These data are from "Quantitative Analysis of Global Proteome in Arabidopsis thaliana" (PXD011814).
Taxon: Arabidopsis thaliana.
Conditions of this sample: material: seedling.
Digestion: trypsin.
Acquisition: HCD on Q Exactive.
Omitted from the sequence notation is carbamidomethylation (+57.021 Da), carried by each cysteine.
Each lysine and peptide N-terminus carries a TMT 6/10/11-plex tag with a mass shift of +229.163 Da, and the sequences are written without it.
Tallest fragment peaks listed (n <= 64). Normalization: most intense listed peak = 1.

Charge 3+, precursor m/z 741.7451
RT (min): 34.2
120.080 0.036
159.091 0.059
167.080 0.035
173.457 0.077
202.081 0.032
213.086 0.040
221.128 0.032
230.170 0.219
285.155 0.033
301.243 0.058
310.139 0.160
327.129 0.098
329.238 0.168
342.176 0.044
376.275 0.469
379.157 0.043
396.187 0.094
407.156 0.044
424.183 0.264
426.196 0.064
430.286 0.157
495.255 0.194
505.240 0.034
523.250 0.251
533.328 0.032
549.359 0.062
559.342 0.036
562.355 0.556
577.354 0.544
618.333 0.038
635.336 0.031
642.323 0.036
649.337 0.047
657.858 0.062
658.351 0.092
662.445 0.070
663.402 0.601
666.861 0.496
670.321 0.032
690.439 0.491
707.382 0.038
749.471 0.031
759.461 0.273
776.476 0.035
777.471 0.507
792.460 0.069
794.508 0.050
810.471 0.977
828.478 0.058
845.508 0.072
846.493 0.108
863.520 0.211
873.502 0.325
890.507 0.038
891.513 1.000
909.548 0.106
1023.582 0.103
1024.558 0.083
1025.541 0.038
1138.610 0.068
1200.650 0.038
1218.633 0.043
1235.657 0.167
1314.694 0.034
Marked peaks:
891.513 b6
810.471 y4
663.402 y3
562.355 y2
577.354 b3
777.471 b5
666.861 y9++
690.439 b4
376.275 y1
873.502 b6-H2O
759.461 b5-H2O
424.183 int(NPPD)
523.250 int(PPDNV)
230.170 intact tag
863.520 a6
329.238 b1
1235.657 y8
310.139 int(PPD)
430.286 b2
1023.582 y6
327.129 int(PDN)
396.187 int(SNPP)
658.351 y9-NH3++
662.445 a4
792.460 y4-H2O
1138.610 y7
426.196 int(PDNV)
657.858 y9-H2O++
549.359 a3
159.091 imm. W
301.243 a1
1218.633 y8-NH3
213.086 int(PD)
618.333 y8++
1200.650 b9
559.342 b3-H2O
120.080 imm. F
1314.694 b10
670.321 int(PPDNVF)
202.081 int(SN)
749.471 a5
Candidate peptides:
1. VTFISNPPDNVFTWK [very strong]
Modifications: only the fixed ones; Elemental formula: C100[13C]8H161N21[15N]2O27; Monoisotopic mass: 2222.2141 Da; Intensity explained: 87%; Backbone bonds with an ion: 14 of 14; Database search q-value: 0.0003; Residues whose order the peaks leave open: none